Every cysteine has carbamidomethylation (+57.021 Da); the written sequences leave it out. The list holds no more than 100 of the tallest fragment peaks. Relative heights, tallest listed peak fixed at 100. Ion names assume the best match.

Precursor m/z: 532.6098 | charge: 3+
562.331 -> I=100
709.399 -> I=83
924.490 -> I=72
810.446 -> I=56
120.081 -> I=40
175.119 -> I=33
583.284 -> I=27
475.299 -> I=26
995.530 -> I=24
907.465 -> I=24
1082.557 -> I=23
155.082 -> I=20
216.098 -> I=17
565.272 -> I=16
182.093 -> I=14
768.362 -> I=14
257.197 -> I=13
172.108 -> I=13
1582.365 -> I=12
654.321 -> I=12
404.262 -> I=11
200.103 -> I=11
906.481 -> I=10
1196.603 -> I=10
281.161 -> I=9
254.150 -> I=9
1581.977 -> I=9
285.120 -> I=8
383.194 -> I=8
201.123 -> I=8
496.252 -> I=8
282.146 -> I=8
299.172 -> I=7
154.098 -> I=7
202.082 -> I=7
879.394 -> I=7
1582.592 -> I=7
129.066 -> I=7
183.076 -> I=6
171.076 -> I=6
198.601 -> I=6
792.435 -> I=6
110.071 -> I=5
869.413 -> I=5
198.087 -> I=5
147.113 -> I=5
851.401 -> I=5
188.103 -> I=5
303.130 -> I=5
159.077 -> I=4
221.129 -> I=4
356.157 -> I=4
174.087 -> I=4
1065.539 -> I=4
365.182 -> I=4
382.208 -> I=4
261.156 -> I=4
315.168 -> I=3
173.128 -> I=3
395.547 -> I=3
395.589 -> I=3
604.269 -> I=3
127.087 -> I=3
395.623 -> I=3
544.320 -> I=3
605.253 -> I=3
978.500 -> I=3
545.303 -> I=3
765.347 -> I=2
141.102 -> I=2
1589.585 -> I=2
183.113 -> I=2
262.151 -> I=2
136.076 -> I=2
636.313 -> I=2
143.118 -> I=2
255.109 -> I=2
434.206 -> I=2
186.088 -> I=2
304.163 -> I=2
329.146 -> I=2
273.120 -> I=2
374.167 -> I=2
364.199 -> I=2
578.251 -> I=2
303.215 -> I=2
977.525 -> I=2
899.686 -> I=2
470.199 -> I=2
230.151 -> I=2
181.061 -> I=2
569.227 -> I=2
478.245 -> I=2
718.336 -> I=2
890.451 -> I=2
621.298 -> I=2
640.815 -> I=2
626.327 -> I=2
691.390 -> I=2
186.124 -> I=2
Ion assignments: immonium F 120.081 | internal SA 159.077 | a2+ 172.108 | internal VT-CO 173.128 | internal NS-CO 174.087 | y1+ 175.119 | b2-H2O+ 182.093 | b2-NH3+ 183.076 | internal VT-H2O 183.113 | internal AN 186.088 | internal TN-CO 188.103 | internal TN-H2O 198.087 | b2+ 200.103 | internal VT 201.123 | internal NS 202.082 | internal TN 216.098 | internal TK 230.151 | internal NSA-H2O 255.109 | internal NSA 273.120 | b3-H2O+ 281.161 | b3-NH3+ 282.146 | internal TNS-H2O 285.120 | b3+ 299.172 | internal TNS 303.130 | y2+ 303.215 | internal VTN 315.168 | internal TNSA 374.167 | b4-H2O+ 382.208 | b4-NH3+ 383.194 | y3+ 404.262 | internal ANTF 434.206 | y4+ 475.299 | b5-H2O+ 496.252 | y5-H2O+ 544.320 | y5-NH3+ 545.303 | y5+ 562.331 | b6-H2O+ 583.284 | y12-NH3++ 640.815 | b7-H2O+ 654.321 | y6-H2O+ 691.390 | y6+ 709.399 | b8-H2O+ 768.362 | y7-H2O+ 792.435 | y7+ 810.446 | b9-H2O+ 869.413 | y8-H2O+ 906.481 | y8-NH3+ 907.465 | y8+ 924.490 | y9-H2O+ 977.525 | y9-NH3+ 978.500 | y9+ 995.530 | y10-NH3+ 1065.539 | y10+ 1082.557 | y11+ 1196.603
Match: QAVTNSANTFSATKR
Match probability: 0.99
Alternatives: n/a
Modifications: none | Molecular formula: C66H110N22O24 | Theoretical neutral mass: 1594.8063 Da | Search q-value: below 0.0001 | Taxon: Schistosoma mansoni | Order not shown by the fragments: Q1-A2

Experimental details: The sample material stems from Schistosoma mansoni. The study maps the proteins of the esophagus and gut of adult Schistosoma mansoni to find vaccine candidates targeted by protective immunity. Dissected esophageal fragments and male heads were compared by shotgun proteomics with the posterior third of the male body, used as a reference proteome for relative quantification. The sample: material: esophageal fragment; time: adult, 45 days after mouse infection. Peptides were generated by digestion with trypsin.